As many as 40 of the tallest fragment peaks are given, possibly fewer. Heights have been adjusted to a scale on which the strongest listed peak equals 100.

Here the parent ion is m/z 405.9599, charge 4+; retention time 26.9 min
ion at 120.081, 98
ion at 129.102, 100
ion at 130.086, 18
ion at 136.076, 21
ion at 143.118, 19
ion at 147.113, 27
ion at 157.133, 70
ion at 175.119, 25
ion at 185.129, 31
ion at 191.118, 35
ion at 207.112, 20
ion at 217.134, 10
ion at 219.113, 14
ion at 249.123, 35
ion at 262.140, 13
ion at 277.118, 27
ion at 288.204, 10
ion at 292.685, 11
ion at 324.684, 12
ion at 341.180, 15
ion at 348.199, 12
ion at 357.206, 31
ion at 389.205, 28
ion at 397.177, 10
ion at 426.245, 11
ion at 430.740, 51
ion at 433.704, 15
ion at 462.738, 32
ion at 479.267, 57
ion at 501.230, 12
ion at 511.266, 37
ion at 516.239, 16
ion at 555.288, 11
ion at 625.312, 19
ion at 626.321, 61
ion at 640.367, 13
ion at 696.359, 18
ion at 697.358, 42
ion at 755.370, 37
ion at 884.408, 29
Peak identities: y1 at 175.119 | y5++ at 324.684 | y6++ at 389.205 | y7++ at 462.738 | y8++ at 511.266 | y8+++ at 341.180 | b6 at 697.358 | y5-CH4SO++ at 292.685 | y6-CH4SO++ at 357.206 | y7-CH4SO++ at 430.740 | y8-CH4SO++ at 479.267 | int. KENE at 501.230 | imm. F at 120.081
Top candidate: VKENEPFEVAM[Oxidation]RR
Estimated confidence: fairly confident, 90%
Modifications: oxidation on M11; Chemical formula: C69H113N21O22S; Calculated monoisotopic mass: 1619.8090 Da; Precursor mass error: +0.9 ppm; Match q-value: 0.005; Observed mass: 1619.810 Da; Residues the ladder does not order: V1-E5, V9-R12

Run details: The sample material stems from Burkholderia sp. H5.7(2011). Sample conditions: strain: SRS-46; genome: SAMN08567954; material: cells; treatment: uranyl nitrate; dose: 1000 µM uranium; time: 1 day; medium: 4 M medium with 0.04% yeast extract. Protein cleavage by trypsin. The instrument in this experiment was Q Exactive.